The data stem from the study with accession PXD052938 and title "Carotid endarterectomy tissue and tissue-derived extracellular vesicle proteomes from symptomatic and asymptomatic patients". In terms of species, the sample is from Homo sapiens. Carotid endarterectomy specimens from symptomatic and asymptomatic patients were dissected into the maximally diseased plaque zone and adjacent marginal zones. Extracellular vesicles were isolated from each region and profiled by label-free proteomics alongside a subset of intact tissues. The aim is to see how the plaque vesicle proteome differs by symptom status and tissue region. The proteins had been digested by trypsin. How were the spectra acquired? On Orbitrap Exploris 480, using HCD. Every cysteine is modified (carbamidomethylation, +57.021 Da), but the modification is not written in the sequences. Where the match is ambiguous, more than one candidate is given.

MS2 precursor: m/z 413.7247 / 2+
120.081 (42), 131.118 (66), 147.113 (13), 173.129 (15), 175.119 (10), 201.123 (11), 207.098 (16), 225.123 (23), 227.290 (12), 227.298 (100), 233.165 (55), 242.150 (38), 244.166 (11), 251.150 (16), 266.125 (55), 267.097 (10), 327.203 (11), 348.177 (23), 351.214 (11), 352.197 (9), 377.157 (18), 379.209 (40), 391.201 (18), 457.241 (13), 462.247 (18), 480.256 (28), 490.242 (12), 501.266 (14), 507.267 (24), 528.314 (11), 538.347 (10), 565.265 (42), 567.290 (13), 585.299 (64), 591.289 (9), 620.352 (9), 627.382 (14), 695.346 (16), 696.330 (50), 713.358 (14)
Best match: LQGAHLTS (99%)
PTMs: none | Molecular formula: C35H59N11O12 | Bond coverage: 5 of 7 | Organism: Homo sapiens | Observed mass: 825.435 Da
Fragment ions:
  207.098 y(2)
  225.123 b(2)-NH3
  242.150 b(2)
  266.125 internal-GAH
  348.177 y(7)-H2O 2+
  352.197 b(4)-H2O
  379.209 internal-GAHL
  457.241 y(4)
  490.242 b(5)-NH3
  507.267 b(5)
  567.290 y(6)-H2O
  585.299 y(6)
  620.352 b(6)
  695.346 y(7)-H2O
  696.330 y(7)-NH3
  713.358 y(7)